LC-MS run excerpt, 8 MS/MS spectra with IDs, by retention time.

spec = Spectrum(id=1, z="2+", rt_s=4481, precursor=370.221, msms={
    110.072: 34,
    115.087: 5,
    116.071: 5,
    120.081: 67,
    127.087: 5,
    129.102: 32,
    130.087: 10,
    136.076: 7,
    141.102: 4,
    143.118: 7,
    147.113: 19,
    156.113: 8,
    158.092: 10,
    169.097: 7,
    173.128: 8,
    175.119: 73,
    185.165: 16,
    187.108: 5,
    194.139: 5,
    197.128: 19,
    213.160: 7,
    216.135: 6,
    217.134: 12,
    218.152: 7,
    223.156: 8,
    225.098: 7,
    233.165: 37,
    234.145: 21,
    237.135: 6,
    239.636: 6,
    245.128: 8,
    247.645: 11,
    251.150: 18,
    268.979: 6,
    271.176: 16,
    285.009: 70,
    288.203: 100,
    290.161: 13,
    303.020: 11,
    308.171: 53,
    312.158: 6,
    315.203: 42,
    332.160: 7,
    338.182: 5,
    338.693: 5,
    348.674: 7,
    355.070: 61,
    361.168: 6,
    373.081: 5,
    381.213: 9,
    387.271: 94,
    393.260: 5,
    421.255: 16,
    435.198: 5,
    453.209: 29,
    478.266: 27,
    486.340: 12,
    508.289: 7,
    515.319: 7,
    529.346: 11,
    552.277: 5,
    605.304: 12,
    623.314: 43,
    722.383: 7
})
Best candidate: (pyro)-QISLPAK
Chance of being right: 0.90
Elemental formula: C34H58N8O10
Explained intensity: 12%
Bonds covered: 5 of 6
Order not fixed by the main ion series: Q1-I2
Peak labels:
| m/z | ion |
|---|---|
| 147.11 | y1 |
| 218.15 | y2 |
| 315.20 | y3 |
| 515.32 | y5 |
| 312.16 | b3 |
| 129.10 | y1-H2O |
| 130.09 | y1-NH3 |
| 197.13 | a2 |

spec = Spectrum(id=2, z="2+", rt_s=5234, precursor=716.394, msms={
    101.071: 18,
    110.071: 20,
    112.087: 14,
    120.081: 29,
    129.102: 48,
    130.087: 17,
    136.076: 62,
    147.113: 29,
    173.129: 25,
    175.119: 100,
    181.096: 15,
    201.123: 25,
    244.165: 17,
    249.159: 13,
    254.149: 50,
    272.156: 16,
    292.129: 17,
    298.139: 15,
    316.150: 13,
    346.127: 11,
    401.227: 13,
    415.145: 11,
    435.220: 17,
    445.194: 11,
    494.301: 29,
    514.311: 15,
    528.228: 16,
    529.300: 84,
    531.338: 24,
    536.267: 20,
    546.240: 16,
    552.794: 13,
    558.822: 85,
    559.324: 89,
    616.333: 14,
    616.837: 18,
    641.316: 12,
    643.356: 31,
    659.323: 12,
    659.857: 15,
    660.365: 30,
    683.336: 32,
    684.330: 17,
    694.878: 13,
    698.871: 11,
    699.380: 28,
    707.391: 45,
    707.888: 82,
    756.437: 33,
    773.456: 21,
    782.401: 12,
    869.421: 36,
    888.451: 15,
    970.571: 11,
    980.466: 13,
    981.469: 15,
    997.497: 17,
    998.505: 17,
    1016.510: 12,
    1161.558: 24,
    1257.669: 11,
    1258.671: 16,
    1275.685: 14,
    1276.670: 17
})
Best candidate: LSDETLLEISRR
Chance of being right: 0.99
Elemental formula: C60H106N18O22
Explained intensity: 50%
Bonds covered: 8 of 11
Order not fixed by the main ion series: L7-E8, I9-R11
Peak labels:
| m/z | ion |
|---|---|
| 175.12 | y1 |
| 531.34 | y4 |
| 773.46 | y6 |
| 494.30 | y8++ |
| 558.82 | y9++ |
| 616.33 | y10++ |
| 659.86 | y11++ |
| 201.12 | b2 |
| 316.15 | b3 |
| 445.19 | b4 |
| 546.24 | b5 |
| 659.32 | b6 |
| 1257.67 | b11 |
| 401.23 | y3-NH3 |
| 514.31 | y4-NH3 |
| 643.36 | y5-NH3 |
| 756.44 | y6-NH3 |
| 970.57 | y8-NH3 |
| 298.14 | b3-H2O |
| 528.23 | b5-H2O |
| 641.32 | b6-H2O |
| 173.13 | a2 |
| 707.39 | p-H2O++ |
| 707.89 | p-NH3++ |
| 346.13 | internal-DET |
| 112.09 | Imm-R-NH3 |
| 559.32 | y9++ iso1 |
| 616.84 | y10++ iso1 |
| 1258.67 | b11 iso1 |

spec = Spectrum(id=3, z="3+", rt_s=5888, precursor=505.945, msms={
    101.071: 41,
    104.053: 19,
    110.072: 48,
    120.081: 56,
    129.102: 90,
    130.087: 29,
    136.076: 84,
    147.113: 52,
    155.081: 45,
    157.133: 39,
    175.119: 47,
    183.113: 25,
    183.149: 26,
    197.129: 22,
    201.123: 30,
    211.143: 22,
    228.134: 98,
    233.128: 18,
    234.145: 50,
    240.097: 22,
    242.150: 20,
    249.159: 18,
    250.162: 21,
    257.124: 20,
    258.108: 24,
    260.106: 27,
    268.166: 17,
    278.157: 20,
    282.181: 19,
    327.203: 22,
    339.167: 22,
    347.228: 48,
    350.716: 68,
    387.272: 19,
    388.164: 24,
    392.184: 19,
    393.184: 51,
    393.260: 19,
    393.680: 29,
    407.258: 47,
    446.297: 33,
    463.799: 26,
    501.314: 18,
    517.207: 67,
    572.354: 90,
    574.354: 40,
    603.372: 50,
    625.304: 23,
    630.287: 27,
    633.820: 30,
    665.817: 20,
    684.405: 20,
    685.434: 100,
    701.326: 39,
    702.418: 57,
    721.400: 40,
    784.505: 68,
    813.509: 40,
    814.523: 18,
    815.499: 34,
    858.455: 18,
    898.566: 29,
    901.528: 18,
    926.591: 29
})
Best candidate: MQQEIALQQVLSK
Chance of being right: 0.99
Elemental formula: C65H114N18O21S
Explained intensity: 30%
Bonds covered: 11 of 12
Order not fixed by the main ion series: M1-Q2
Peak labels:
| m/z | ion |
|---|---|
| 147.11 | y1 |
| 234.15 | y2 |
| 347.23 | y3 |
| 446.30 | y4 |
| 574.35 | y5 |
| 702.42 | y6 |
| 815.50 | y7 |
| 260.11 | b2 |
| 388.16 | b3 |
| 517.21 | b4 |
| 630.29 | b5 |
| 701.33 | b6 |
| 129.10 | y1-H2O |
| 130.09 | y1-NH3 |
| 684.41 | y6-H2O |
| 101.07 | Imm-Q |
| 104.05 | Imm-M |
Probable co-eluting peptide: LNVLANVIR/2 at m/z 506.32, with y1 175.12, b2 228.13, b3 327.20, y3 387.27, y4 501.31, y5 572.35, y6 685.43, y7 784.51

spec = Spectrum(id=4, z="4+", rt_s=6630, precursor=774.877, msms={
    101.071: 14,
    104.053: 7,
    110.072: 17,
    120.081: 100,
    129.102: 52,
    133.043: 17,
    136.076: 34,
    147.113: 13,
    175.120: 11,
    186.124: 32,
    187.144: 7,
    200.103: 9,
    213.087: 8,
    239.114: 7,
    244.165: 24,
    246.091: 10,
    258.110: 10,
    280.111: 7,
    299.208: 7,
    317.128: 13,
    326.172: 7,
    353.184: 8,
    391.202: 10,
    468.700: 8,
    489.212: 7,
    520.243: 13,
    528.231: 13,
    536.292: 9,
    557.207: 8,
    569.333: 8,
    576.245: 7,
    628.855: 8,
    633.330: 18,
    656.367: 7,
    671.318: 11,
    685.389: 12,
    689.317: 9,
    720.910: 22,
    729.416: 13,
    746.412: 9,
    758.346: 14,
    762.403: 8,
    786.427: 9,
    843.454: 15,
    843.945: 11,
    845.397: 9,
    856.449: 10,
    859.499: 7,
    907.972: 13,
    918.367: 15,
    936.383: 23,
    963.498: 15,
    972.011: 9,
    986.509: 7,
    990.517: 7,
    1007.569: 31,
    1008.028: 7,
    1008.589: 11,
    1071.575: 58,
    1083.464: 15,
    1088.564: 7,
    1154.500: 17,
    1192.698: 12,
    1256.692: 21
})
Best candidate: YSHTSLSC(cam)FAQENMAIGKPDLIIEM(ox)PK
Chance of being right: 0.99
Elemental formula: C135H214N34O43S3
Explained intensity: 81%
Bonds covered: 20 of 26
Order not fixed by the main ion series: Y1-T4, S7-C8, G17-K18, P19-D20
Peak labels:
| m/z | ion |
|---|---|
| 147.11 | y1 |
| 244.17 | y2 |
| 391.20 | y3 |
| 520.24 | y4 |
| 633.33 | y5 |
| 746.41 | y6 |
| 859.50 | y7 |
| 1071.58 | y9 |
| 536.29 | y9++ |
| 1256.69 | y11 |
| 628.86 | y11++ |
| 685.39 | y12++ |
| 720.91 | y13++ |
| 786.43 | y14++ |
| 843.45 | y15++ |
| 907.97 | y16++ |
| 972.01 | y17++ |
| 489.21 | b4 |
| 576.25 | b5 |
| 689.32 | b6 |
| 936.38 | b8 |
| 468.70 | b8++ |
| 1083.46 | b9 |
| 1154.50 | b10 |
| 129.10 | y1-H2O |
| 569.33 | y5-CH4SO |
| 1192.70 | y11-CH4SO |
| 963.50 | y17-NH3++ |
| 671.32 | b6-H2O |
| 758.35 | b7-H2O |
| 918.37 | b8-H2O |
| 186.12 | internal-GK |
| 200.10 | internal-AQ |
| 213.09 | internal-PD |
| 239.11 | internal-HT |
| 246.09 | internal-NM |
| 258.11 | internal-QE |
| 299.21 | internal-IGK |
| 317.13 | internal-NMA |
| 326.17 | internal-PDL |
| 101.07 | Imm-Q |
| 104.05 | Imm-M |
| 110.07 | Imm-H |
| 120.08 | Imm-F |
| 133.04 | Imm-C(cam) |
| 136.08 | Imm-Y |

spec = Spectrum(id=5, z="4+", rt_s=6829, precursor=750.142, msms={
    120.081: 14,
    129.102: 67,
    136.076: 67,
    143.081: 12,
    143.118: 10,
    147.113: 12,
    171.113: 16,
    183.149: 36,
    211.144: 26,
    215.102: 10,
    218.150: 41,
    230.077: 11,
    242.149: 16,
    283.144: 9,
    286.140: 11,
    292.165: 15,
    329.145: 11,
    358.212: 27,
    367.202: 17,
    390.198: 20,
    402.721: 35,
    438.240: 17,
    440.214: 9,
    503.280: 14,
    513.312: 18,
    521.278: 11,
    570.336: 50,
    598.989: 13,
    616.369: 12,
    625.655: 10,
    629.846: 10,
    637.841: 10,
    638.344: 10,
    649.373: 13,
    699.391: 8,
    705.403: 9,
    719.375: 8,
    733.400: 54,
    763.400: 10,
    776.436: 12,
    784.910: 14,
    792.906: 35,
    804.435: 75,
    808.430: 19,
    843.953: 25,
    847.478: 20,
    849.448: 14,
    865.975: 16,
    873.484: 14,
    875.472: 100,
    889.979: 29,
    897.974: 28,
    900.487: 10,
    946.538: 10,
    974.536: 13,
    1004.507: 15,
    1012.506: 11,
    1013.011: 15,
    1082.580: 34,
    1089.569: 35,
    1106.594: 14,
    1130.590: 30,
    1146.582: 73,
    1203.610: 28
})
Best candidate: RSLGVGYAAVDNPIFYKPNTAM(ox)LLGDAK
Chance of being right: 0.99
Elemental formula: C135H213N35O40S
Explained intensity: 85%
Bonds covered: 19 of 27
Order not fixed by the main ion series: R1-V5, P18-A21, G25-D26
Peak labels:
| m/z | ion |
|---|---|
| 147.11 | y1 |
| 218.15 | y2 |
| 390.20 | y4 |
| 503.28 | y5 |
| 616.37 | y6 |
| 763.40 | y7 |
| 1146.58 | y11 |
| 637.84 | y12++ |
| 719.38 | y13++ |
| 792.91 | y14++ |
| 849.45 | y15++ |
| 897.97 | y16++ |
| 598.99 | y16+++ |
| 1012.51 | y18++ |
| 513.31 | b5 |
| 570.34 | b6 |
| 733.40 | b7 |
| 367.20 | b7++ |
| 804.44 | b8 |
| 402.72 | b8++ |
| 875.47 | b9 |
| 438.24 | b9++ |
| 974.54 | b10 |
| 1089.57 | b11 |
| 1203.61 | b12 |
| 129.10 | y1-H2O |
| 1082.58 | y11-CH4SO |
| 865.98 | y16-CH4SO++ |
| 705.40 | a7 |
| 776.44 | a8 |
| 847.48 | a9 |
| 143.08 | internal-AA |
| 143.12 | internal-LG-CO |
| 171.11 | internal-LG |
| 183.15 | internal-PI-CO |
| 211.14 | internal-PI |
| 215.10 | internal-VD |
| 230.08 | internal-DN |
| 242.15 | internal-AAV |
| 286.14 | internal-AVD |
| 292.17 | internal-YK |
| 329.15 | internal-VDN |
| 358.21 | internal-PIF |
| 440.21 | internal-DNPI |
| 521.28 | internal-PIFY |
| 649.37 | internal-PIFYK |
| 120.08 | Imm-F |
| 136.08 | Imm-Y |
| 638.34 | y12++ iso1 |
| 1013.01 | y18++ iso1 |

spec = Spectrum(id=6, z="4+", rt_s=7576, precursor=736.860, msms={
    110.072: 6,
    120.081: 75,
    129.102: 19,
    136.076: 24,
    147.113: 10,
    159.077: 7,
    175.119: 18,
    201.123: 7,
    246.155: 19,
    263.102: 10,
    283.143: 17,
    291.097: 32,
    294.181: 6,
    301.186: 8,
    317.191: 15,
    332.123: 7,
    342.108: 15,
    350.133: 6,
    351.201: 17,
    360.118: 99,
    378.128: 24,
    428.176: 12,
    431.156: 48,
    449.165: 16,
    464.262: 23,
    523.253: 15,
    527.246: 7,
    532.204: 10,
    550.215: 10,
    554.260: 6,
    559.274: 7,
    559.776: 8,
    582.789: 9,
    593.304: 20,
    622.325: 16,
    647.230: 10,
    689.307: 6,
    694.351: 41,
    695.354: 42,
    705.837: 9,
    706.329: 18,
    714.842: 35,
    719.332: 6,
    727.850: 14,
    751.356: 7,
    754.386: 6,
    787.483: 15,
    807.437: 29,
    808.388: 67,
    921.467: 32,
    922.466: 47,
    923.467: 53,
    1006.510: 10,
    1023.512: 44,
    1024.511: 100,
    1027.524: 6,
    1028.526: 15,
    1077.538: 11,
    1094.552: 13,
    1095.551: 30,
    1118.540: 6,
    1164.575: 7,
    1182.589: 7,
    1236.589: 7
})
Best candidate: ASNTSEVYFDGVKVPSENVLGEVGDGFK
Chance of being right: 0.90
Elemental formula: C130H198N32O46
Explained intensity: 25%
Bonds covered: 10 of 27
Order not fixed by the main ion series: A1-S2, N3-V7, Y8-V19, G24-D25
Peak labels:
| m/z | ion |
|---|---|
| 147.11 | y1 |
| 294.18 | y2 |
| 351.20 | y3 |
| 523.25 | y5 |
| 622.33 | y6 |
| 751.36 | y7 |
| 808.39 | y8 |
| 921.47 | y9 |
| 159.08 | b2 |
| 689.31 | b7 |
| 129.10 | y1-H2O |
| 559.27 | y11-NH3++ |
| 428.18 | internal-PSEN |
| 527.25 | internal-PSENV |
| 120.08 | Imm-F |
| 136.08 | Imm-Y |
| 559.78 | y11-NH3++ iso1 |

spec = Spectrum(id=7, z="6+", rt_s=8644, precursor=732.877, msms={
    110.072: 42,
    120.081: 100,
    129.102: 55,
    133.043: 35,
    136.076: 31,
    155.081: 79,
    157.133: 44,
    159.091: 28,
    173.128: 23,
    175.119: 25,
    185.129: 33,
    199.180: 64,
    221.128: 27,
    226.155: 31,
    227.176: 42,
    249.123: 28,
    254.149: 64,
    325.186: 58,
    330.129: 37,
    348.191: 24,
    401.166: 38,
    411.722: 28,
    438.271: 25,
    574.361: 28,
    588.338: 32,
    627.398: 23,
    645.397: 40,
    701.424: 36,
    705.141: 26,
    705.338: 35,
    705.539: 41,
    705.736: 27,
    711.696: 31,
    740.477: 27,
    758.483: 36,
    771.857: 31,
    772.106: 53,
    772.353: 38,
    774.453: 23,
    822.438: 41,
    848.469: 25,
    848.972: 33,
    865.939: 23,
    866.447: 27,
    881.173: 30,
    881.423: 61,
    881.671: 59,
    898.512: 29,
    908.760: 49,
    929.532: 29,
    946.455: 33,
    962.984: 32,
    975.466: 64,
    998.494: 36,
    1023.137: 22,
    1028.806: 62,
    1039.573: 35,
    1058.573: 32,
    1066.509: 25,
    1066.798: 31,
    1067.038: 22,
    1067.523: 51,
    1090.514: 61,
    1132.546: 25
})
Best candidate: LLTFVLALPGVALC(cam)SLNC(cam)WMHAGHHERPEFIPYHHLR
Chance of being right: 0.90
Elemental formula: C202H303N57O48S3
Explained intensity: 42%
Bonds covered: 12 of 36
Order not fixed by the main ion series: T3-V5, L6-A7, L8-A12, N17-M20, H21-A22, G23-I31, P32-L36
Peak labels:
| m/z | ion |
|---|---|
| 175.12 | y1 |
| 822.44 | y6 |
| 411.72 | y6++ |
| 962.98 | y15++ |
| 1067.04 | y17++ |
| 711.70 | y17+++ |
| 908.76 | y21+++ |
| 946.46 | y22+++ |
| 975.47 | y23+++ |
| 1028.81 | y24+++ |
| 1066.51 | y25+++ |
| 227.18 | b2 |
| 574.36 | b5 |
| 758.48 | b7 |
| 740.48 | b7-H2O |
| 199.18 | a2 |
| 254.15 | internal-PGV |
| 325.19 | internal-PGVA |
| 348.19 | internal-TFV |
| 438.27 | internal-PGVAL |
| 110.07 | Imm-H |
| 120.08 | Imm-F |
| 133.04 | Imm-C(cam) |
| 136.08 | Imm-Y |
| 159.09 | Imm-W |

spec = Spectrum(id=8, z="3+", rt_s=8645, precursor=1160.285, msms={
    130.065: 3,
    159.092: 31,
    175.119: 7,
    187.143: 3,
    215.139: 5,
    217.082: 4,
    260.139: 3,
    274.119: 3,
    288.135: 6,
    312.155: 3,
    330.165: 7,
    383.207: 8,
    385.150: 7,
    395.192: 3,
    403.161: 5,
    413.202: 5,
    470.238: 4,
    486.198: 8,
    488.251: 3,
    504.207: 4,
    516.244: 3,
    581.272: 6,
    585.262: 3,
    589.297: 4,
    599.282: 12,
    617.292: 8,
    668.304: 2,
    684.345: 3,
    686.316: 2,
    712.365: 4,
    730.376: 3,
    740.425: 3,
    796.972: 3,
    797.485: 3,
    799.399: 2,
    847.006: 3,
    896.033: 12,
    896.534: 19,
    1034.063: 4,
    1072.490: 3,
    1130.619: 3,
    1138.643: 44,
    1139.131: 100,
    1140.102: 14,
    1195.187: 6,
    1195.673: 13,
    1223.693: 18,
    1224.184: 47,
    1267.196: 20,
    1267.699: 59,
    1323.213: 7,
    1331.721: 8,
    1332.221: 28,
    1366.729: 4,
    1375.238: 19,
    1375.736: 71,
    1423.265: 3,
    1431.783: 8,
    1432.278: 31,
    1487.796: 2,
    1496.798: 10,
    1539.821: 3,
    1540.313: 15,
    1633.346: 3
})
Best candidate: ITWSELSESGLPLC(cam)DVVINLAGENILNPLRR
Chance of being right: 0.90
Elemental formula: C153H252N42O48S
Explained intensity: 40%
Bonds covered: 14 of 30
Order not fixed by the main ion series: I1-T2, P12-D15, N19-R30
Peak labels:
| m/z | ion |
|---|---|
| 175.12 | y1 |
| 740.43 | y13++ |
| 796.97 | y14++ |
| 896.03 | y16++ |
| 1138.64 | y20++ |
| 1195.19 | y21++ |
| 1223.69 | y22++ |
| 1267.20 | y23++ |
| 1331.72 | y24++ |
| 1375.24 | y25++ |
| 1431.78 | y26++ |
| 1539.82 | y28++ |
| 215.14 | b2 |
| 488.25 | b4 |
| 617.29 | b5 |
| 730.38 | b6 |
| 1323.21 | y24-NH3++ |
| 1366.73 | y25-NH3++ |
| 1423.27 | y26-NH3++ |
| 1487.80 | y27-NH3++ |
| 383.21 | b3-H2O |
| 470.24 | b4-H2O |
| 599.28 | b5-H2O |
| 712.37 | b6-H2O |
| 799.40 | b7-H2O |
| 1072.49 | b10-H2O |
| 187.14 | a2 |
| 589.30 | a5 |
| 312.16 | internal-SEL-H2O |
| 330.17 | internal-SEL |
| 385.15 | internal-WSE-H2O |
| 403.16 | internal-WSE |
| 504.21 | internal-TWSE |
| 516.24 | internal-WSEL |
| 159.09 | Imm-W |
| 896.53 | y16++ iso1 |

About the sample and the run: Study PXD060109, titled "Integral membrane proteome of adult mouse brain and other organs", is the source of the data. The analysed material came from Mus musculus. Sample conditions: genotype: wild type; material: heart; extract: integral membrane fraction (carbonate-extracted); time: adult. Protease used: trypsin.